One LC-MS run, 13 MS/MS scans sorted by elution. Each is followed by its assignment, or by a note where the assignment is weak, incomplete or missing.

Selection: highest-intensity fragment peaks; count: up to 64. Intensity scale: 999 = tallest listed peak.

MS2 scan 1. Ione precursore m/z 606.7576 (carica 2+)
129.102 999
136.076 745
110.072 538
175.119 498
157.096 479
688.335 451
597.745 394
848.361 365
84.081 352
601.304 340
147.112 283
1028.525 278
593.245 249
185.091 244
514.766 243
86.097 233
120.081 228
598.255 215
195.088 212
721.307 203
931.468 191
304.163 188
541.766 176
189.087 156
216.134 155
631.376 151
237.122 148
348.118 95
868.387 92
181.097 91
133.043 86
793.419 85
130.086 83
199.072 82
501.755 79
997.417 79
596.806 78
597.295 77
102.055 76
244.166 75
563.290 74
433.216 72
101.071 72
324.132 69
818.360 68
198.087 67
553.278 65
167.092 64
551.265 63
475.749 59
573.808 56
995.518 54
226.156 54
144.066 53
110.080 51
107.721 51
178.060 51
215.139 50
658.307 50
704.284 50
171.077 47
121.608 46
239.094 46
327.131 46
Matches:
  QSEFQC(+57.02)SNGR, 0.95
Bond coverage: 5 of 9
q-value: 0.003
Observed mass: 1211.501 Da
Order not shown by the fragments: Q1-S2, E3-F4, S7-G9
Ion assignments: 101.07 a1, 102.06 immonium E, 120.08 immonium F, 133.04 immonium C(cam), 175.12 y1, 198.09 b2-18, 199.07 b2-17, 327.13 b3-18, 433.22 y4, 593.25 y5, 597.75 p-18(2+), 704.28 y6-17, 721.31 y6, 997.42 y8

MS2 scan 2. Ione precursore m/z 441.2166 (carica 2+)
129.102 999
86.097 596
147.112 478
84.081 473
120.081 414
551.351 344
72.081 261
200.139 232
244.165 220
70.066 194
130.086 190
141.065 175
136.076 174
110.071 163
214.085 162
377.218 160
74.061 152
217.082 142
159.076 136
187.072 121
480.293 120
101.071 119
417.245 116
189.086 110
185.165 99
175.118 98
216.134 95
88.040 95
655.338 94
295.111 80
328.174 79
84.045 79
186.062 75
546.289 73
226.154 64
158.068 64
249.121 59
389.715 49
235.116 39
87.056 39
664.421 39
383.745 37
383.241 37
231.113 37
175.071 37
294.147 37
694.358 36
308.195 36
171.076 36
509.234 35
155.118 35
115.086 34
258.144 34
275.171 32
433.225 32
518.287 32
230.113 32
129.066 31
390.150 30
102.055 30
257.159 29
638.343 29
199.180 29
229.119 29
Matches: unidentified
Observed mass: 880.419 Da

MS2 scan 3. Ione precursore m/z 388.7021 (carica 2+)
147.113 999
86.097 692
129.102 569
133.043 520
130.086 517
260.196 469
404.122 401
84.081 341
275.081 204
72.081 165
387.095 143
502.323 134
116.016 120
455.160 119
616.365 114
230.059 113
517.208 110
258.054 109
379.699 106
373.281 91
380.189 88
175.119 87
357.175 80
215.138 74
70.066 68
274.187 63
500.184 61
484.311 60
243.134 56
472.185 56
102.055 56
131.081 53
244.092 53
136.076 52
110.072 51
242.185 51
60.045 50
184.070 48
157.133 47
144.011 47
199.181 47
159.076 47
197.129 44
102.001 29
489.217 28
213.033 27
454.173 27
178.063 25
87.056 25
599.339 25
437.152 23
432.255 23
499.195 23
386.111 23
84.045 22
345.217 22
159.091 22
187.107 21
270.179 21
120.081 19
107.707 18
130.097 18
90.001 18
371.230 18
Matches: unknown
Observed mass: 775.390 Da

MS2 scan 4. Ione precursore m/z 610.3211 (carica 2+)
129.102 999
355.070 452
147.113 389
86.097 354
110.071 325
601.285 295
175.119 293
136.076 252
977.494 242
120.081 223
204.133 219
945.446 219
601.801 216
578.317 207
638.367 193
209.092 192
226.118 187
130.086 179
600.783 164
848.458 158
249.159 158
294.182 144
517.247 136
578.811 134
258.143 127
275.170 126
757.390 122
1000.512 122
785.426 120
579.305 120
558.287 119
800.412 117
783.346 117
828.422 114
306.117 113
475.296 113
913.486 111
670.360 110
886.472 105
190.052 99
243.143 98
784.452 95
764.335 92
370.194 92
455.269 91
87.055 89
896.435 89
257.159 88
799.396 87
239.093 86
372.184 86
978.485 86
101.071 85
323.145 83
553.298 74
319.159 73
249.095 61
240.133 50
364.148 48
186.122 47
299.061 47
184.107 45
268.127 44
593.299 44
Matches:
  NKEAM(+15.99)ELLQK, 0.90
Bond coverage: 5 of 9
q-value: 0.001
Observed mass: 1218.628 Da
Order not shown by the fragments: A4-L8
Ion assignments: 86.10 immonium L/I, 87.06 a1, 101.07 immonium Q, 129.10 y1-18, 130.09 y1-17, 147.11 y1, 226.12 b2-17, 243.14 b2, 257.16 y2-18, 258.14 y2-17, 275.17 y2, 372.18 b3, 553.30 y9(2+), 578.32 p-64(2+), 601.80 p-17(2+), 784.45 y7-64, 848.46 y7, 977.49 y8

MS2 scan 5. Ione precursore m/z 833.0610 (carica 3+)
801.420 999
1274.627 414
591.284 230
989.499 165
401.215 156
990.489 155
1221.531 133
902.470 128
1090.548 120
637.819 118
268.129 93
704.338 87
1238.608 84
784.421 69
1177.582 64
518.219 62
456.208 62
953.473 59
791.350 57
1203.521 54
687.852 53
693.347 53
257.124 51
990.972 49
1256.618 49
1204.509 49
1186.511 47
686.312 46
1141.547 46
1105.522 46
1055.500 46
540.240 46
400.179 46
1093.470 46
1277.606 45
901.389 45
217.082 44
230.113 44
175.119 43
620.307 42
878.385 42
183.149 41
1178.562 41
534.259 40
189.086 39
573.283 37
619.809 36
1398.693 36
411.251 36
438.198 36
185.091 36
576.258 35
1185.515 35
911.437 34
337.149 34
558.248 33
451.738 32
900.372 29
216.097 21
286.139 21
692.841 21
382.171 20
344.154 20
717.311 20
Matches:
  SEATESAEADNREGNDGPPKGLPR, 0.60
Observed mass: 2496.161 Da
Ion assignments: 175.12 y1, 189.09 a2, 217.08 b2, 411.25 y8(2+), 518.22 b5, 911.44 y17(2+), 990.49 y19(2+), 1090.55 y11-17, 1105.52 y21(2+)
Probably co-isolated: AASSTSAQSSSQQPSTSTPIGGNTSR, charge 3, m/z 832.39; its peaks: 230.11 b3, 534.26 y5, 576.26 b7, 591.28 y6, 791.35 b9, 801.42 y8, 878.39 b10, 902.47 y9, 989.50 y10, 1093.47 b12, 1177.58 y12, 1221.53 b13, 1274.63 y13

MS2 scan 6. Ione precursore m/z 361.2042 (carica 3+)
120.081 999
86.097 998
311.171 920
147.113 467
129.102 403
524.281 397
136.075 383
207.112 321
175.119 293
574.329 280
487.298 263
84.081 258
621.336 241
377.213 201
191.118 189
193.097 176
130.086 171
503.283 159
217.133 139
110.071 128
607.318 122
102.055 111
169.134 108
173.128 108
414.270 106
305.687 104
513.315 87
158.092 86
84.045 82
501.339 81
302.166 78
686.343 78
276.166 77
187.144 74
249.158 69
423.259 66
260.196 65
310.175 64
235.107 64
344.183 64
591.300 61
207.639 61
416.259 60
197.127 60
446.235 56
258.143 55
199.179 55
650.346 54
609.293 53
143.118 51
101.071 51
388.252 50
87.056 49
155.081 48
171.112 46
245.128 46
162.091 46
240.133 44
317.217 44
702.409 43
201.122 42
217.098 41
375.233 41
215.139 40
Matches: unassigned
Observed mass: 1080.591 Da

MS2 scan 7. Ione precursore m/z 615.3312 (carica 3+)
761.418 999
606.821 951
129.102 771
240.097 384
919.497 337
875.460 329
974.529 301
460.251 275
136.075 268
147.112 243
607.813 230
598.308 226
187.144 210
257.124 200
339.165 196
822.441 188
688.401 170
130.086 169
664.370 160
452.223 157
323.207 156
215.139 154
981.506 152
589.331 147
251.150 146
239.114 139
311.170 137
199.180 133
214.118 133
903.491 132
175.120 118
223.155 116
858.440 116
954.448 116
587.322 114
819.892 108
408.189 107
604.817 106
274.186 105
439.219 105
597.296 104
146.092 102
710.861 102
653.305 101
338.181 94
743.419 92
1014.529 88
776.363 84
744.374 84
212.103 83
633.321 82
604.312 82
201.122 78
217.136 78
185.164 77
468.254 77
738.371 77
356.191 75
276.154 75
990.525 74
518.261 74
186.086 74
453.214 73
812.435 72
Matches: unknown
Observed mass: 1842.972 Da

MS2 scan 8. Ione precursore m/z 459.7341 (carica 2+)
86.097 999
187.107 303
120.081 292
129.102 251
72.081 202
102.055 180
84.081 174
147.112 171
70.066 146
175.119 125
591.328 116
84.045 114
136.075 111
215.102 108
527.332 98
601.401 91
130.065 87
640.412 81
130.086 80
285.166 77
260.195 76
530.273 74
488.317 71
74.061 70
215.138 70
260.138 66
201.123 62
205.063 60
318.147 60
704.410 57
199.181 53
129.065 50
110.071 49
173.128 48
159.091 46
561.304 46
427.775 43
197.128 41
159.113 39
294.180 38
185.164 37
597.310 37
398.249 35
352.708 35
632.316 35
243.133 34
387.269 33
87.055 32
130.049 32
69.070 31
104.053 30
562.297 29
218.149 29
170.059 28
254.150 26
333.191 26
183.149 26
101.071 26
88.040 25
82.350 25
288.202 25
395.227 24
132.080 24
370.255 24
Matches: not identified
Observed mass: 917.454 Da

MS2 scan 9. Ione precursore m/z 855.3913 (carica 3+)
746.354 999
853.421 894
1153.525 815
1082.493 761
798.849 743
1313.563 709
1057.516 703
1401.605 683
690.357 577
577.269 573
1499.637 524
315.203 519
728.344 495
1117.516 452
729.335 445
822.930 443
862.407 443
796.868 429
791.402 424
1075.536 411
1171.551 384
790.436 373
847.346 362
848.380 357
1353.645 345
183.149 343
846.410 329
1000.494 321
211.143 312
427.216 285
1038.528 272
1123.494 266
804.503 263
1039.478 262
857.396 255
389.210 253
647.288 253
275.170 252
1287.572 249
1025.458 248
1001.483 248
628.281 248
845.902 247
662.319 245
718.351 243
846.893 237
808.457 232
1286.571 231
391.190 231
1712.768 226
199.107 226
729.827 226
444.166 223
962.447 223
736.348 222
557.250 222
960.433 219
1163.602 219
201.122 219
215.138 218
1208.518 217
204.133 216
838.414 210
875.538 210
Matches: no reliable match
Observed mass: 2563.152 Da

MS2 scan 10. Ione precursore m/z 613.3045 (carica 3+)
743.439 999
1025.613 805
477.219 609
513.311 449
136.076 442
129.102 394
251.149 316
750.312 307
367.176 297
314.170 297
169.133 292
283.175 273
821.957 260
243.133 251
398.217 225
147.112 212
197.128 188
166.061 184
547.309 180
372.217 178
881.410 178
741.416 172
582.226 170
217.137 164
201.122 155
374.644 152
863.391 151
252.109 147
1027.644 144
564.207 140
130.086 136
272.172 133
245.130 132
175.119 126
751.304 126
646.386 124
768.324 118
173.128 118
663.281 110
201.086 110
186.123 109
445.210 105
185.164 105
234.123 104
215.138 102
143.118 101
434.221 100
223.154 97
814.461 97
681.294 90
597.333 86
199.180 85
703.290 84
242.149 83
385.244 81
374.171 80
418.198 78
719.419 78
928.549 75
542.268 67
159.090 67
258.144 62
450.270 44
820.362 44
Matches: unidentified
Observed mass: 1836.892 Da

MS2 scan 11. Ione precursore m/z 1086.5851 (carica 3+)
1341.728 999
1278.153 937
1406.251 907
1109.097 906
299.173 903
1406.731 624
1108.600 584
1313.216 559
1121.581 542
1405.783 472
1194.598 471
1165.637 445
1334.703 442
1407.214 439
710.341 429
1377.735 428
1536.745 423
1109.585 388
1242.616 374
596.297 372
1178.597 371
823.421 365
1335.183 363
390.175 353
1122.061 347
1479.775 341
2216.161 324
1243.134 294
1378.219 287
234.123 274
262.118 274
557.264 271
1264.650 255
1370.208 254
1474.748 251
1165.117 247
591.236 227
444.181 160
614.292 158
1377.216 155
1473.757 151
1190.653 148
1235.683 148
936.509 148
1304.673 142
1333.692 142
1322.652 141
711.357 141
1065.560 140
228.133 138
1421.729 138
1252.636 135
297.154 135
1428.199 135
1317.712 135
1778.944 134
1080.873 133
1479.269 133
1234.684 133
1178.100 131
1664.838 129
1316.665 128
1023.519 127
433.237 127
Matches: unassigned
Observed mass: 3256.733 Da
Part of the spectrum fits: AINFGAGPAQLPLEVLKDVQEELLNYANTK, charge 3, m/z 1085.92; its peaks: 299.17 b3, 433.24 y4, 936.51 y8, 1065.56 y9, 1194.60 y10, 1322.65 y11, 1421.73 y12, 1536.75 y13

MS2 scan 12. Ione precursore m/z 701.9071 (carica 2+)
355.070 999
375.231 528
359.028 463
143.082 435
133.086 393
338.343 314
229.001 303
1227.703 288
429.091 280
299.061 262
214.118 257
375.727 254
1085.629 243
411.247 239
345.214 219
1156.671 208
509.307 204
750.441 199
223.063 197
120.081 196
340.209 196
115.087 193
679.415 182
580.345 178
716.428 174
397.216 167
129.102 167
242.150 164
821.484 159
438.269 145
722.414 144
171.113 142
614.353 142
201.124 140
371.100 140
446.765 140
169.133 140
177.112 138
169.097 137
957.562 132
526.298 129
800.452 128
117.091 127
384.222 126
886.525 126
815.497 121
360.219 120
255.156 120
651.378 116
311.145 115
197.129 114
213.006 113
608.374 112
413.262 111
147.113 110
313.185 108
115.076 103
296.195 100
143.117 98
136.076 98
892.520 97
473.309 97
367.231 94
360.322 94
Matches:
  GLM(+15.99)KQIAEQKLK, 0.30
Observed mass: 1401.800 Da
Ion assignments: 129.10 y1-18, 143.12 a2, 147.11 y1, 171.11 b2, 716.43 y6, 957.56 y8

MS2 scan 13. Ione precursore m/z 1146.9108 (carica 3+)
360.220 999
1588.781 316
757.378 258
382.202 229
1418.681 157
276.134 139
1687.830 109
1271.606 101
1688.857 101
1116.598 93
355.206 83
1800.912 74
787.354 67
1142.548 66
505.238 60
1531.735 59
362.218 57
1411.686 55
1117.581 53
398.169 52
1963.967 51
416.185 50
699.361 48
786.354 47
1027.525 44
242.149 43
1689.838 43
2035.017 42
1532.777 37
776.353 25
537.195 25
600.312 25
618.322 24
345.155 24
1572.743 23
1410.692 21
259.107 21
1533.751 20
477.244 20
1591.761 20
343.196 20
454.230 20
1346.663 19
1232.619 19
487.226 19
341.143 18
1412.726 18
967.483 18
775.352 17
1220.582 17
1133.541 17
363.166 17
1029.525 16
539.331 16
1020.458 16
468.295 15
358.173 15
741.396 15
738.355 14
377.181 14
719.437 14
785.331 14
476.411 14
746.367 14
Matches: unknown
Observed mass: 3437.711 Da
Part of the spectrum fits: FQSAAIGALQEASEAYLVGLFEDTNLC(+57.02)AIHAK, charge 3, m/z 1146.58; its peaks: 276.13 b2, 355.21 y3, 363.17 b3, 468.30 y4, 505.24 b5, 539.33 y5, 618.32 b6, 699.36 y6, 1271.61 y11, 1418.68 y12, 1588.78 y14

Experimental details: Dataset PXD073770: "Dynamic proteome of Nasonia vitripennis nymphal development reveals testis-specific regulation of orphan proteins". The sample material stems from Nasonia vitripennis. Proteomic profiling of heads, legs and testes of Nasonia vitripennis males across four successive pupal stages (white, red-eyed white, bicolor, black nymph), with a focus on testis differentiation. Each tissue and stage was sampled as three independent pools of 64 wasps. enzyme=trypsin. Mass spectrometer used: Q Exactive HF.